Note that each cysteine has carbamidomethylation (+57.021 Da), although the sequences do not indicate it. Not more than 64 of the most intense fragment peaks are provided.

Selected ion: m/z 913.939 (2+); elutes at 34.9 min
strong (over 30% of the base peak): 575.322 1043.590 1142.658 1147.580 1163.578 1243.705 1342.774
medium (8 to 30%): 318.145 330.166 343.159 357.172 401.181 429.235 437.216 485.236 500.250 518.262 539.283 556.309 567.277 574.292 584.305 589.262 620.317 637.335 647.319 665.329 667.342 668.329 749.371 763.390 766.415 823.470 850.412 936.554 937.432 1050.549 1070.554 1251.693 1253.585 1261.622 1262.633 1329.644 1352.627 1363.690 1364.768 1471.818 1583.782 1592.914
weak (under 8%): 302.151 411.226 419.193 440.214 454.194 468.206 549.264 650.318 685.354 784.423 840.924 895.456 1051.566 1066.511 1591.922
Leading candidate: DDAPVCVTDIVFYAGGK
Confidence: weak, 60%
Other contenders: something else, weak, 40%
Measured neutral mass: 1825.863 Da
Interpreted peaks:
665.329	y12^2
763.390	y14^2
1070.554	y10
1329.644	y12
Probably co-isolated: GALNEVTVEPPVLAYVR, 2+, precursor 914.00. Ions: b5 485.236, b6 584.305, b7 685.354, b8 784.423, y9 1043.590, y10 1142.658, y11 1243.705, y12 1342.774, y13 1471.818

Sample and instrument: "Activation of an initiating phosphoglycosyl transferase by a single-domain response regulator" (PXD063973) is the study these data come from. Material from Myxococcus xanthus DK 1622 was analysed. The sample: strain: DK1622 background; material: cells. Enzyme used for proteolysis: trypsin. Spectra from Orbitrap Exploris 480, fragmentation method HCD.